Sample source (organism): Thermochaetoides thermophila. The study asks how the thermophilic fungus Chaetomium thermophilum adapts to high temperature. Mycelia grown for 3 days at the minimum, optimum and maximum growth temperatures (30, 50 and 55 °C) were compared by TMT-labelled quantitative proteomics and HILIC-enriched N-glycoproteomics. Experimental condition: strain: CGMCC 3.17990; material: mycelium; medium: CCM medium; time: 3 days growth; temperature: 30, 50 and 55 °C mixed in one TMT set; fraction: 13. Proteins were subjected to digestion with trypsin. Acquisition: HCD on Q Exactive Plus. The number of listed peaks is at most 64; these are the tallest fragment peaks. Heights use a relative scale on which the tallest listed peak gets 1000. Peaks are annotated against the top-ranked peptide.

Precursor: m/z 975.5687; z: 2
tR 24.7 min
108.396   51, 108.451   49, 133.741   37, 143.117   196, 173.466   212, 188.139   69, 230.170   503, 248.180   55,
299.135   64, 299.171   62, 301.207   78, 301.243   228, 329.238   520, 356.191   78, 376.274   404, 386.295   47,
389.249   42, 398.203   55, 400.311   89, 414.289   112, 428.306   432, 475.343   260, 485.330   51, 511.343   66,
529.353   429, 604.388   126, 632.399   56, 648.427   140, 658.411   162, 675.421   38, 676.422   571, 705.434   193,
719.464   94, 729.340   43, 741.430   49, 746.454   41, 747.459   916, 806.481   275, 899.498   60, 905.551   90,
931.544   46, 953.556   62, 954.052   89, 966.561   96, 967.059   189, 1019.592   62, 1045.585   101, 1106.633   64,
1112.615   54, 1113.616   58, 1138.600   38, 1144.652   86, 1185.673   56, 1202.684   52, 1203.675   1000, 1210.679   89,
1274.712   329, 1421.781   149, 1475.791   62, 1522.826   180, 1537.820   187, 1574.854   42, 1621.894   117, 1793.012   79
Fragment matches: 376.27 y1, 475.34 y2, 604.39 y3, 705.43 y4, 806.48 y5, 905.55 y6, 1019.59 y7, 1106.63 y8, 1203.68 y9, 1274.71 y10, 1421.78 y11, 1522.83 y12, 1621.89 y13, 329.24 b1, 428.31 b2, 529.35 b3, 676.42 b4, 747.46 b5, 931.54 b7, 1045.59 b8, 1144.65 b9, 1475.79 b12, 1574.85 b13, 1185.67 y9-H2O, 511.34 b3-H2O, 658.41 b4-H2O, 301.24 a1, 400.31 a2, 648.43 a4, 719.46 a5, 966.56 parent-H2O++, 967.06 parent-NH3++, 299.14 PSN internal, 398.20 PSNV internal, 230.17 whole tag
Putative peptide: [+229.1629]-VVTFAPSNVTTEVK[+229.1629]
Probability: 99%
Molecular formula: C83[13C]8H150N18[15N]2O26
Monoisotopic mass: 1949.1239 Da
Explained intensity: 79%
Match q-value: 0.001
Protein match: Elongation factor 1-alpha (CTHT_0012210, G0S136)
Position in protein: 276-289
Protein's organism: Chaetomium thermophilum